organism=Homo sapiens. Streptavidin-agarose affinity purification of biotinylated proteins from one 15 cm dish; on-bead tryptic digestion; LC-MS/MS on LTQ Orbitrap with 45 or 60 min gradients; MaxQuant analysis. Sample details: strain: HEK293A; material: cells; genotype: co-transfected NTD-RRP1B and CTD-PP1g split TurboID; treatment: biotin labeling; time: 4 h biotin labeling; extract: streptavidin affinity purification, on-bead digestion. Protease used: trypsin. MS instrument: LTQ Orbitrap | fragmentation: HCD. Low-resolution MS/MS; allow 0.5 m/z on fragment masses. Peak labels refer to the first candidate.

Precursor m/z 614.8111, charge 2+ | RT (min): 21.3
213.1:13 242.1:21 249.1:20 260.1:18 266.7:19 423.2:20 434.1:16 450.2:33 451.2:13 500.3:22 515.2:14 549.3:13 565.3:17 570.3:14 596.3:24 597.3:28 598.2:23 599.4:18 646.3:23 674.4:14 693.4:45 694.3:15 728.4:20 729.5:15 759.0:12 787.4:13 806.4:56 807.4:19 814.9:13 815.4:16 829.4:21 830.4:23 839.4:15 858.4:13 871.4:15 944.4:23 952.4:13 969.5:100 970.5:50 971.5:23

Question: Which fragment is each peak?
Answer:
242.1	b2-H2O
260.1	b2
423.2	b3
450.2	y3
451.2	y3 iso1
549.3	y8^2+
565.3	y4
646.3	b5-H2O
693.4	y5
694.3	y5 iso1
806.4	y6
807.4	y6 iso1
952.4	y7-NH3
969.5	y7
970.5	y7 iso1

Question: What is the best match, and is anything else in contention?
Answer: MKYIQDFQR, 0.99

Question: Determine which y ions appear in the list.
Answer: y3, y4, y5, y6, y7 and y8.